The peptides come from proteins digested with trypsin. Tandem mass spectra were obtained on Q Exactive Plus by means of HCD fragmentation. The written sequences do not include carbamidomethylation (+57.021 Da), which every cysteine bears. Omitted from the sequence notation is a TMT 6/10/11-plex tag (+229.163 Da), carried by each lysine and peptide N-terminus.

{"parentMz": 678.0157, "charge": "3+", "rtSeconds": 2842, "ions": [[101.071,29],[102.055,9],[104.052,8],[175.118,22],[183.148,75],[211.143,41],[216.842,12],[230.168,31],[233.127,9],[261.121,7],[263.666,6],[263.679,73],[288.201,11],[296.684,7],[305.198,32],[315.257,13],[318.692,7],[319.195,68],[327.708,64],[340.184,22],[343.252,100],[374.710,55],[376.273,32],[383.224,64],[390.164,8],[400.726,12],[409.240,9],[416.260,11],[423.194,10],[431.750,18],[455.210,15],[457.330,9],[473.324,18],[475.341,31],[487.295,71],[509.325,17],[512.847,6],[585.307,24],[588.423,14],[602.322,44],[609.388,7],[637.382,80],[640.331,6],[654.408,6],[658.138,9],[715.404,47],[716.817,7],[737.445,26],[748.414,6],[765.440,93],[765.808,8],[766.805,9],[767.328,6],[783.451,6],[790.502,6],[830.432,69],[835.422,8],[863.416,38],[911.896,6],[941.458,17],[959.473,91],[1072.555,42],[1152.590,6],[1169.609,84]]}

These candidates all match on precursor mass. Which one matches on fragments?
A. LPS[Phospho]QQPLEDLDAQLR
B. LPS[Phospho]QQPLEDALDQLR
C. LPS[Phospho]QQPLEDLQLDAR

A, sequence LPS[Phospho]QQPLEDLDAQLR.

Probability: 0.99
Annotation:
imm Q: 101.07
imm E: 102.06
y1: 175.12
internal PL-CO: 183.15
internal PL: 211.14
tag ion: 230.17
y2: 288.20
a1: 315.26
internal PLE: 340.18
b1: 343.25
y3: 416.26
internal PLED: 455.21
y4: 487.30
b3-H3PO4: 509.33
y10++: 585.31
y5: 602.32
b4-H3PO4: 637.38
y11-H2O++: 640.33
y6: 715.40
b5-H3PO4: 765.44
y7: 830.43
a5: 835.42
b5: 863.42
y8-H2O: 941.46
y8: 959.47
y9: 1072.56
y10-NH3: 1152.59
y10: 1169.61